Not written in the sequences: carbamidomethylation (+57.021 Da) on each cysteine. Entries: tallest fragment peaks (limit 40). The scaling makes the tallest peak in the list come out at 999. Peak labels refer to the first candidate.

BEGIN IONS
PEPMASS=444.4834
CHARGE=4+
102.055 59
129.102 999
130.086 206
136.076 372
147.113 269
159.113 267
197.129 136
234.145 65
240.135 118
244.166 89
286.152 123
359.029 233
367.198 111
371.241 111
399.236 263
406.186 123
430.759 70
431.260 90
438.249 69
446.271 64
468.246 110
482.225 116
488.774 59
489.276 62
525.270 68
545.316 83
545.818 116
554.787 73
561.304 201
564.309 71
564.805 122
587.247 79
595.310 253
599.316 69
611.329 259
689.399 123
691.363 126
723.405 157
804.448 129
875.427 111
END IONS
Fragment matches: no assignments
Top hit: unassigned

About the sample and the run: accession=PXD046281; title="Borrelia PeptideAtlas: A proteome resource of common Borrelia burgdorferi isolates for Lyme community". Material from Borreliella burgdorferi was analysed. Cultured spirochetes; membrane proteins enriched by surface biotinylation, total proteome fractionated by high pH reversed-phase chromatography; tryptic digests analysed by LC-MS/MS (Q Exactive and other instruments). Sample conditions: run type: fraction series; strain: B31-5A4; extract: total proteome, high pH reversed-phase fractionation; fraction: fraction 1.